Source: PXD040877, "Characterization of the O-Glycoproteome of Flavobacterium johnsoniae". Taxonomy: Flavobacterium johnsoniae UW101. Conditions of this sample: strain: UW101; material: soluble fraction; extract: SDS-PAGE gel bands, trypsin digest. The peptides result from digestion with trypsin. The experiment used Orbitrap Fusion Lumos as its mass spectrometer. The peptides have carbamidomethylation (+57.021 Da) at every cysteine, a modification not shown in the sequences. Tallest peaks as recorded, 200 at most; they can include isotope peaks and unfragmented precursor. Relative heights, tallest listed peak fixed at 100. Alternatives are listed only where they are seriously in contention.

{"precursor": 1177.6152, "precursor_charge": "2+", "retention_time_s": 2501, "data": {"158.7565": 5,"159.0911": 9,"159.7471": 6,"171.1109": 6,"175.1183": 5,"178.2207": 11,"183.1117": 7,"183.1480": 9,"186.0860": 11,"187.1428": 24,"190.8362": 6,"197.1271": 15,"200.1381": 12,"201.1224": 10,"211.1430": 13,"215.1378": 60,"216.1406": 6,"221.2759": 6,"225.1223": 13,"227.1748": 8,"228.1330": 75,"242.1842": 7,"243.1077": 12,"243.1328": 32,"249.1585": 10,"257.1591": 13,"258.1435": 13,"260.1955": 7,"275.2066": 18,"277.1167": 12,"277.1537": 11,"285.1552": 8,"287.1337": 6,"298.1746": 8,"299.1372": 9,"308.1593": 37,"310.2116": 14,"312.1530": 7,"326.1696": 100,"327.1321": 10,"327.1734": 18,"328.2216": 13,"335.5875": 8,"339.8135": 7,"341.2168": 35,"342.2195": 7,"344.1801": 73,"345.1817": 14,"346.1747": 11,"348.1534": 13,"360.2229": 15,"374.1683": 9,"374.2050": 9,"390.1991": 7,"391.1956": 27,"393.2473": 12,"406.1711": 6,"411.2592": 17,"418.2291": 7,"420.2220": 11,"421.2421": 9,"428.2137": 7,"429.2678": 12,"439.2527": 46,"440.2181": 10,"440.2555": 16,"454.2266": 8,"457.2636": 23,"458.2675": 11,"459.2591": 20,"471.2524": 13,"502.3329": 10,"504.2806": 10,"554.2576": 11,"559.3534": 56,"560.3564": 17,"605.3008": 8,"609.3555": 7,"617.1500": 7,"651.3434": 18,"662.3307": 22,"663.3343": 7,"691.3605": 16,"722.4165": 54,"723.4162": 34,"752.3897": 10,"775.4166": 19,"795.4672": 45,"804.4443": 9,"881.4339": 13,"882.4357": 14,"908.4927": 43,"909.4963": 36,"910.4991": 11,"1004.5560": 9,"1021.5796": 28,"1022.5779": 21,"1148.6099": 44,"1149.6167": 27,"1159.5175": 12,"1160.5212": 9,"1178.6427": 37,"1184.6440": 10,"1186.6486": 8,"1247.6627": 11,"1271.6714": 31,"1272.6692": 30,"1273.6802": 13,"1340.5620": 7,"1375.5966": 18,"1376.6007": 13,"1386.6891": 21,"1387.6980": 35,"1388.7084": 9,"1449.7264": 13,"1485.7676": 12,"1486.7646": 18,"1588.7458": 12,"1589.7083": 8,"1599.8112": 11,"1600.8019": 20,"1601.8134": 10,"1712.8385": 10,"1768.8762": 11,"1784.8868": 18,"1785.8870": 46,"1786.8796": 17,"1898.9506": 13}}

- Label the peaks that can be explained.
  275.2066,y2
502.3329,y5
559.3534,y6
722.4165,y7
908.4927,y8
1021.5796,y9
1184.6440,y10
1271.6714,y11
1386.6891,y12
1485.7676,y13
1599.8112,y14
1784.8868,y16
243.1328,b2
344.1801,b3
457.2636,b4
1004.5560,y9-NH3
225.1223,b2-H2O
326.1696,b3-H2O
439.2527,b4-H2O
609.3555,b6-H2O
215.1378,a2
429.2678,a4
228.1330,int GGL
285.1552,int GGGL
310.2116,int ITL-H2O
328.2216,int ITL
159.0911,W immonium
216.1406,a2 13C
327.1734,b3-H2O 13C
345.1817,b3 13C
440.2555,b4-H2O 13C
458.2675,b4 13C
560.3564,y6 13C
723.4162,y7 13C
909.4963,y8 13C
910.4991,y8 13C2
1022.5779,y9 13C
1272.6692,y11 13C
1273.6802,y11 13C2
1387.6980,y12 13C
1388.7084,y12 13C2
1486.7646,y13 13C
1600.8019,y14 13C
1601.8134,y14 13C2

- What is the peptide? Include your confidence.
  EITLLGQNVDSYLWYGGGLKK [99%]

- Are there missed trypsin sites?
  1: after K20.